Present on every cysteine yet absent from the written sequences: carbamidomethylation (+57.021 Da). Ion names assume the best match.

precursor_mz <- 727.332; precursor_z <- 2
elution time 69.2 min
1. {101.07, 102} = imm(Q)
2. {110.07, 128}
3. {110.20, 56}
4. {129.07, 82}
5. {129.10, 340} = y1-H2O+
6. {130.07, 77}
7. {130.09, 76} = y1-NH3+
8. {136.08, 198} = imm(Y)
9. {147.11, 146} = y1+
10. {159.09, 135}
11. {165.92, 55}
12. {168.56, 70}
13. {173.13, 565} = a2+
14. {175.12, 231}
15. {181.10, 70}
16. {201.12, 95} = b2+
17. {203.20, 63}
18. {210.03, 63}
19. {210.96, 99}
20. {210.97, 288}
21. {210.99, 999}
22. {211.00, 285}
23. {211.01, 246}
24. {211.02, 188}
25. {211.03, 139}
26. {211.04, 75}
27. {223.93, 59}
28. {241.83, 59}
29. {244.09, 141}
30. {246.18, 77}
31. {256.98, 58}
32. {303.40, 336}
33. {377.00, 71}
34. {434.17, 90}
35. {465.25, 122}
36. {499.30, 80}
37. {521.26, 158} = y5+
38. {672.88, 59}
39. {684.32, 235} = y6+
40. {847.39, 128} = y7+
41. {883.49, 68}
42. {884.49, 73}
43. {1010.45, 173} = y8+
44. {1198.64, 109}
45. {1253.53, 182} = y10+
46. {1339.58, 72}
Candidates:
1. TVDQYYYGSETK (very strong)
PTMs: none | Formula: C65H92N14O24 | Theoretical neutral mass: 1452.6409 Da | Intensity explained: 33% | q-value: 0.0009 | Species: Drosophila melanogaster | Neutral mass: 1452.649 Da | Order taken from the database: T1-V2, D3-Q4, G8-T11

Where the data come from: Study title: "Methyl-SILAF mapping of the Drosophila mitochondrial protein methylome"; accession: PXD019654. Sample from Drosophila melanogaster. The digesting enzyme was trypsin. Fragmentation was done with HCD.